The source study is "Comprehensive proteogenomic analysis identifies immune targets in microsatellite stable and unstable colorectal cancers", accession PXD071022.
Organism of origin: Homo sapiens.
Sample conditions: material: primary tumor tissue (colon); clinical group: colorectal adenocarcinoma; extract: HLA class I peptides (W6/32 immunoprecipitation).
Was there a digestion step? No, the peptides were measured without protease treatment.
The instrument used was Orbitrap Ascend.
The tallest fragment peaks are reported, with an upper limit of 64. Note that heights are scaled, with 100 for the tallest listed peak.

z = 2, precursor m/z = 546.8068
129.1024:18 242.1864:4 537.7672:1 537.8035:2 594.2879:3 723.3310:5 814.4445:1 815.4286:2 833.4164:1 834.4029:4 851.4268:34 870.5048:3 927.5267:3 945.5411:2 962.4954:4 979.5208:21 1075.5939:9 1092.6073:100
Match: IKKEKENGF
P(correct): 99%
Mods: none | Formula: C49H81N13O15 | Monoisotopic mass: 1091.5975 Da | Error: +1.4 ppm | Share of listed intensity explained: 85% | Bonds covered: 6 of 8 | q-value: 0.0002 | From protein: DNA topoisomerase 1 (TOP1, P11387) | Position in protein: 102-110 | Stretches of unproven order: K5-N7
Fragment annotation: 594.2879 -> y5, 723.3310 -> y6, 851.4268 -> y7, 979.5208 -> y8, 242.1864 -> b2, 870.5048 -> b7, 927.5267 -> b8, 833.4164 -> y7-H2O, 834.4029 -> y7-NH3, 962.4954 -> y8-NH3, 537.8035 -> precursor-H2O++, 1092.6073 -> precursor